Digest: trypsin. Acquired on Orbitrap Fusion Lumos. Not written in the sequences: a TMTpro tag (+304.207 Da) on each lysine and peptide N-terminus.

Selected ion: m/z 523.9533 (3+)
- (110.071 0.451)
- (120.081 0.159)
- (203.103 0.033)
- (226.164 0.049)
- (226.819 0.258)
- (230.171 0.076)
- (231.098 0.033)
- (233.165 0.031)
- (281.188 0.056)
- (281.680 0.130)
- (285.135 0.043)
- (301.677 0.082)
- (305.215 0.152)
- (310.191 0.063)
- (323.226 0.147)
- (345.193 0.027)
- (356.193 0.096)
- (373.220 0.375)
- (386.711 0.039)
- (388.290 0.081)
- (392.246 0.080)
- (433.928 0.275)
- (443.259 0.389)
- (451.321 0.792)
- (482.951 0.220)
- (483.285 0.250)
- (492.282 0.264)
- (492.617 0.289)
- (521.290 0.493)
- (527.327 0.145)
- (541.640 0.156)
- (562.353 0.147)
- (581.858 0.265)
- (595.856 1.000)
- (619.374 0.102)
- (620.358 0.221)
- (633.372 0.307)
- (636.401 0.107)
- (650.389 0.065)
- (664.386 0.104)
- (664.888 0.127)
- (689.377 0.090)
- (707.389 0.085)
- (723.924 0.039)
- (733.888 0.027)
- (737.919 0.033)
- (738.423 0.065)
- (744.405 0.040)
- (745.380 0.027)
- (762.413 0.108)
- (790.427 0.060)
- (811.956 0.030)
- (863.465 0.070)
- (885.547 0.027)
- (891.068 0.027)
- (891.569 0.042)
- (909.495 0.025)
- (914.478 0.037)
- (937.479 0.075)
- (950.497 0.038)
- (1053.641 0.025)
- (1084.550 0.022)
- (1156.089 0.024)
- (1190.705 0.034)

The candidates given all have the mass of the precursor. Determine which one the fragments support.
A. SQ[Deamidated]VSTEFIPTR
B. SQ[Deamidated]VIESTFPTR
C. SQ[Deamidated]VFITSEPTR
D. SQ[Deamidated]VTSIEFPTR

A. b and y ions with a match: 11 for A, 5 for B, 5 for C and 6 for D.

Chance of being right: 99%
Ion assignments:
mz,ion
120.081,immonium F
305.215,cleaved tag
356.193,y_3-NH3
373.220,y_3
392.246,b_1
521.290,b_2
620.358,b_3
633.372,y_5
689.377,b_4-H2O
707.389,b_4
744.405,y_6-H2O
762.413,y_6
790.427,b_5-H2O
863.465,y_7
937.479,b_6
950.497,y_8
1084.550,b_7